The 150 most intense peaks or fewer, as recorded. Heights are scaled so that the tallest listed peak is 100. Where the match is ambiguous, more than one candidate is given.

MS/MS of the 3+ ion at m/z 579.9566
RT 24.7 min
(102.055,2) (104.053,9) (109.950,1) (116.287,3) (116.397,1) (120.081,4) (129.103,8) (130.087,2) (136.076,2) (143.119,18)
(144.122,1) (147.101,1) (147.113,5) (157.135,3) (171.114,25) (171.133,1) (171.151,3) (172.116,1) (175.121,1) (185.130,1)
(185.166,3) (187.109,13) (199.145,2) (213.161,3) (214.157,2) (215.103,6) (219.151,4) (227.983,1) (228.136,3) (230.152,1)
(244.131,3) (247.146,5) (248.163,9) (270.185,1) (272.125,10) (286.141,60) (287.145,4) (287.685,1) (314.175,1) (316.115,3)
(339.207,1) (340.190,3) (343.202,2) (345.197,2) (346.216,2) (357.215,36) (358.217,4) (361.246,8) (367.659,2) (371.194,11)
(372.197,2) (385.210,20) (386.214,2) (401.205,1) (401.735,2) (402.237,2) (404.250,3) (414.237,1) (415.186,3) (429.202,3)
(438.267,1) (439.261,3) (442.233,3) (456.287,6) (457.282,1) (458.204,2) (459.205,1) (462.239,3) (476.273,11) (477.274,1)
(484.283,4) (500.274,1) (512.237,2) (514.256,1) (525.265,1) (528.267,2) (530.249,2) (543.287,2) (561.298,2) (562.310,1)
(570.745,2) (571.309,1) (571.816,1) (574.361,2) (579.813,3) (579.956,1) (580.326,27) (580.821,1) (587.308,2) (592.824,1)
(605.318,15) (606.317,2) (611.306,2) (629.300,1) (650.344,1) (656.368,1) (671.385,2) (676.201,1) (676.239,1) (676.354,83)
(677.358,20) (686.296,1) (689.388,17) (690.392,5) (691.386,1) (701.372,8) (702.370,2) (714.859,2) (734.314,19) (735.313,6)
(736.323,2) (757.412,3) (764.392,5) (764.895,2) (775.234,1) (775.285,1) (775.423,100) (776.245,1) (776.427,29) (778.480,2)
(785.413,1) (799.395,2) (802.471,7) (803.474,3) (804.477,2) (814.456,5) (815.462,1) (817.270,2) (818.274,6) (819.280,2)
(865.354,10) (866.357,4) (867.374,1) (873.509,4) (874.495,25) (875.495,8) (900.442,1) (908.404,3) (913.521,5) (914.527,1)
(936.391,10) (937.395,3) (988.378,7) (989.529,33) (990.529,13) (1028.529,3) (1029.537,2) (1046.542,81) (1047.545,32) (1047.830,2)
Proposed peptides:
1. DRADFEMALN[+0.9840]GIKEK (90%)
Chemical formula: C74H120N20O26S | Theoretical neutral mass: 1736.8403 Da | Precursor error: +4.4 ppm | Matched intensity: 14% | Bond coverage: 8 of 14 | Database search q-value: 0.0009 | Neutral mass: 1736.848 Da
Peak labels: 147.113 (y1+); 404.250 (y3+); 574.361 (y5+); 287.685 (y5++); 689.388 (y6+); 345.197 (y6++); 802.471 (y7+); 401.735 (y7++); 873.509 (y8+); 458.204 (b4+); 734.314 (b6+); 367.659 (b6++); 865.354 (b7+); 936.391 (b8+); 129.103 (y1-H2O+); 130.087 (y1-NH3+); 671.385 (y6-H2O+); 908.404 (a8+); 579.956 (prec+++); 102.055 (E immonium); 104.053 (M immonium); 120.081 (F immonium); 402.237 (y7++ iso1); 459.205 (b4+ iso1); 690.392 (y6+ iso1); 735.313 (b6+ iso1); 803.474 (y7+ iso1); 804.477 (y7+ iso2); 866.357 (b7+ iso1); 937.395 (b8+ iso1)

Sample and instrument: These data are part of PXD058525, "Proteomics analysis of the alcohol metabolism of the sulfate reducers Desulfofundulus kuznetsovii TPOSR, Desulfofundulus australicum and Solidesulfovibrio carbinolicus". Mid-exponential cells pelleted, sonicated, reduced (DTT), urea-denatured, acrylamide-alkylated, protein aggregation capture on magnetic beads, on-bead trypsin digestion, C8 cleanup; label-free nLC-MS/MS on Orbitrap Exploris 480. Experimental condition: material: cells; genotype: wild type; treatment: electron donor: methanol; dose: 20 mM; medium: sulfate basal medium with cobalt and vitamin B12; time: mid-exponential phase. Digestion of the proteins employed trypsin. Mass spectrometer: Orbitrap Exploris 480. Fragmentation method: HCD.